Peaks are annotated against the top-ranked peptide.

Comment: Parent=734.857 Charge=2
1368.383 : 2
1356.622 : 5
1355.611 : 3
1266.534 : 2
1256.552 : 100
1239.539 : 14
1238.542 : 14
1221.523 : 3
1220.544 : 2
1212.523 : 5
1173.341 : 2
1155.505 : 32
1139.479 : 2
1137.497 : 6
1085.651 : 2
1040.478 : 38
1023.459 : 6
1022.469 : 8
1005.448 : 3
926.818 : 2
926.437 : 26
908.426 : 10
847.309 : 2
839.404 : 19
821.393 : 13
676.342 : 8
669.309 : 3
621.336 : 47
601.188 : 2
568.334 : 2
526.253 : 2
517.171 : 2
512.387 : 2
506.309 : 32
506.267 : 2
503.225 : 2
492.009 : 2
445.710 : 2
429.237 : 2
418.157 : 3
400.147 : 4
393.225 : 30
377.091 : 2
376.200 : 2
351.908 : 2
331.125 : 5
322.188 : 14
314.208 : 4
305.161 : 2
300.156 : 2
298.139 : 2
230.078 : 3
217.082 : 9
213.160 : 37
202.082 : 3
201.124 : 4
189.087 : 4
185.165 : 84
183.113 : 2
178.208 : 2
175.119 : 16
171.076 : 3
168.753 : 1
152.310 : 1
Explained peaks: [(175.119, "y1 +R"), (322.188, "y2 +F"), (393.225, "y3 +A"), (506.309, "y4 +I"), (621.336, "y5 +D"), (839.404, "y6 +W[Dioxidation]"), (926.437, "y7 +S"), (1040.478, "y8 +N"), (1155.505, "y9 +D"), (1256.552, "y10 +T"), (1355.611, "y11 +V"), (213.160, "b2 +LV"), (314.208, "b3 +T"), (429.237, "b4 +D"), (305.161, "y2-NH3"), (376.200, "y3-NH3"), (821.393, "y6-H2O"), (908.426, "y7-H2O"), (1022.469, "y8-H2O"), (1023.459, "y8-NH3"), (1137.497, "y9-H2O"), (1238.542, "y10-H2O"), (1239.539, "y10-NH3"), (669.309, "y11-H2O++"), (526.253, "b5-NH3"), (185.165, "a2"), (183.113, "int(VT-H2O)"), (189.087, "int(TD-CO)"), (201.124, "int(VT)"), (202.082, "int(NS)"), (217.082, "int(TD)"), (230.078, "int(DN)"), (300.156, "int(DIA)"), (331.125, "int(TDN)"), (418.157, "int(TDNS)"), (1356.622, "y11 isotope")]
Leading candidate: LVTDNSW[Dioxidation]DIAFR - fairly confident
Molecular formula: C65H97N17O22
Matched intensity: 90%
Backbone bonds with an ion: 11 of 11
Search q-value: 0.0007
Species: Flavobacterium johnsoniae
Observed mass: 1467.699 Da
Order not shown by the fragments: none

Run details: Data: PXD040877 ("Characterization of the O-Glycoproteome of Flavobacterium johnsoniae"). The sample analysed here came from Flavobacterium johnsoniae UW101. Conditions of this sample: strain: UW101; extract: SDS-PAGE gel bands, trypsin digest. The enzyme used for digestion was trypsin. The mass spectrometer used for acquisition was Orbitrap Fusion Lumos.